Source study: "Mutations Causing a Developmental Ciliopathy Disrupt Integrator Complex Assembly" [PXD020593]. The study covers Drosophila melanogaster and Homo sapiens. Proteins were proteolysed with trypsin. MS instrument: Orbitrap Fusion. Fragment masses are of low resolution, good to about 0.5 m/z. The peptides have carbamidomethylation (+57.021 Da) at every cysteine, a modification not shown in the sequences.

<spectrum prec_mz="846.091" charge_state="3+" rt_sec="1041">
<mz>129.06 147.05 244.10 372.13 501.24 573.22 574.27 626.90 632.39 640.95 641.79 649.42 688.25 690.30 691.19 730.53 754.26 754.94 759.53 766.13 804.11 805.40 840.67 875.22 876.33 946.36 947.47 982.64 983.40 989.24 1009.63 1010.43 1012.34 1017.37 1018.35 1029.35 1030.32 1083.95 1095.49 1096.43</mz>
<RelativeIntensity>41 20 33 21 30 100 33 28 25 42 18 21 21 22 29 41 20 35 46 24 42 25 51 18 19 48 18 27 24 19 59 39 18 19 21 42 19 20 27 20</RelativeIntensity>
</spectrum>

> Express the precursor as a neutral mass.
2535.251 Da, i.e. (m/z − 1.00728) × 3.

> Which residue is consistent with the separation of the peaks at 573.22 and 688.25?
The match is aspartate (D): gap 115.03, residue mass 115.03.

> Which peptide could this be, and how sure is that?
KDKFPNYLHHVQPEDDPLSTR
P(correct): 0.99

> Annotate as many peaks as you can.
m/z 244.10: b2
m/z 372.13: b3
m/z 501.24: b4-18
m/z 573.22: y5
m/z 574.27: y5 13C
m/z 640.95: b10(2+)
m/z 688.25: y6
m/z 690.30: b11(2+)
m/z 730.53: b6
m/z 754.26: b12(2+)
m/z 766.13: y13(2+)
m/z 876.33: b7-17
m/z 982.64: b16(2+)
m/z 1009.63: y17(2+)
m/z 1012.34: y9-17
m/z 1029.35: y9
m/z 1030.32: y9 13C